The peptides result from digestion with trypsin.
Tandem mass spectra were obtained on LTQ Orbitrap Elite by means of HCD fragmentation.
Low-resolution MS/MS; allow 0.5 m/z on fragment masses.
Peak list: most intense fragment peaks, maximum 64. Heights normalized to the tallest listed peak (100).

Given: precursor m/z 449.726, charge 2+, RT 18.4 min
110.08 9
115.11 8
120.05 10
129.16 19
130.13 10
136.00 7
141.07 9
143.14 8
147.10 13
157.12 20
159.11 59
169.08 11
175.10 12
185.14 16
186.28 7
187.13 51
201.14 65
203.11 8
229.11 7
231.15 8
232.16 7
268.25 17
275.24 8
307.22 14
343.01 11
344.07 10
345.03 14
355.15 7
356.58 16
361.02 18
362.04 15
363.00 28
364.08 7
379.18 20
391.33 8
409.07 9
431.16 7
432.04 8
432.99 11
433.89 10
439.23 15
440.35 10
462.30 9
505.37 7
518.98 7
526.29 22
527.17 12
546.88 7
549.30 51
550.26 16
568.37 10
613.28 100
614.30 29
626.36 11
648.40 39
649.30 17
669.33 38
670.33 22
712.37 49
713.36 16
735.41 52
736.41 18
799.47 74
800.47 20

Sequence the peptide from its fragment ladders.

Precursor at m/z 449.726 and 2+, hence neutral mass 897.437 Da.

Stepping through the y ions from the C-terminus, beginning from water plus a proton (19.018):
y1 175.10: +156.08 = R
y2 232.16: +57.06 = G
y3 379.18: +147.02 = F
y4 526.29: +147.11 = a gap consistent with F, or M(+15.99)
y5 613.28: +86.99 = S
y6 712.37: +99.09 = V
y7 799.47: +87.10 = S
Intact peptide (MH+) less the final y ion: 98.97 = V

Result: VSVS<gap 147.11>FGR, incomplete where a mass is shown.

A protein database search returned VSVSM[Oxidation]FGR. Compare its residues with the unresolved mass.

147.11 Da is M[Oxidation], whose residues add up to 147.035.
Whole peptide: calculated 897.438 Da, measured 897.437.

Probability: 0.99
Matched peaks: 120.05 immonium F, 157.12 y1-H2O, 159.11 a2, 169.08 b2-H2O, 175.10 y1, 187.13 b2, 232.16 y2, 268.25 b3-H2O, 307.22 y5^2+, 355.15 b4-H2O, 379.18 y3, 391.33 y7-H2O^2+, 526.29 y4, 613.28 y5, 614.30 y5 M+1, 712.37 y6, 713.36 y6 M+1, 799.47 y7, 800.47 y7 M+1